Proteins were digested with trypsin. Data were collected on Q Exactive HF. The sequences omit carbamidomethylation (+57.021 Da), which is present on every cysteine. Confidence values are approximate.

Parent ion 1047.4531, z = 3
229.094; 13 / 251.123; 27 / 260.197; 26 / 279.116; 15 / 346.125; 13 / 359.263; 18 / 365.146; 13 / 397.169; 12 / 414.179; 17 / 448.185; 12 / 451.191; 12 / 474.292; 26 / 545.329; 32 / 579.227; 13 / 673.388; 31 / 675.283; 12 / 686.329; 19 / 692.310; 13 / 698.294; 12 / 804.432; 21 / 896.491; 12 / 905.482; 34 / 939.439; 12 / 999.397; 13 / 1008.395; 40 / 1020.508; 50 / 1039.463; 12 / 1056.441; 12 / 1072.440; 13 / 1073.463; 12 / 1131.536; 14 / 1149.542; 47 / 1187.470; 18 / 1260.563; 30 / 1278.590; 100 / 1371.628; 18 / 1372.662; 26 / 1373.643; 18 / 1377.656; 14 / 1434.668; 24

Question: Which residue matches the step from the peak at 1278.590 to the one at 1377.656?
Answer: The difference is 99.066, which corresponds to valine (V), residue mass 99.068.

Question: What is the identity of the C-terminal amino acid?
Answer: K = lysine.

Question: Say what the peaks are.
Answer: [(260.197, "y2 +LK"), (359.263, "y3 +V"), (474.292, "y4 +D"), (545.329, "y5 +A"), (673.388, "y6 +Q"), (804.432, "y7 +M"), (905.482, "y8 +T"), (1020.508, "y9 +D"), (1149.542, "y10 +E"), (1278.590, "y11 +E"), (1377.656, "y12 +V"), (1434.668, "y13 +G"), (279.116, "b2 +MF"), (579.227, "b5 +GNE"), (692.310, "b6 +L"), (1056.441, "b9 +SYN"), (1187.470, "b10 +M"), (1131.536, "y10-H2O"), (1260.563, "y11-H2O"), (675.283, "b6-NH3"), (251.123, "a2"), (229.094, "int. NN"), (346.125, "int. EDT"), (365.146, "int. SYN"), (448.185, "int. FGNE")]

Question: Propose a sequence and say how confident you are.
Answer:
  MFGNELSYNMYGANNGVEEDTMQADVLK	90%

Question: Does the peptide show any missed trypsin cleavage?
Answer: None were missed.

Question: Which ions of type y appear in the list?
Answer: y2, y3, y4, y5, y6, y7, y8, y9, y10, y11, y12 and y13.

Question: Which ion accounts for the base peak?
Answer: That peak, m/z 1278.590, is y11: the last 11 residues (EEDTMQADVLK), charge 1+.

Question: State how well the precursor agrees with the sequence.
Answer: Against the calculated m/z of 1047.4597, the error is -6.3 ppm.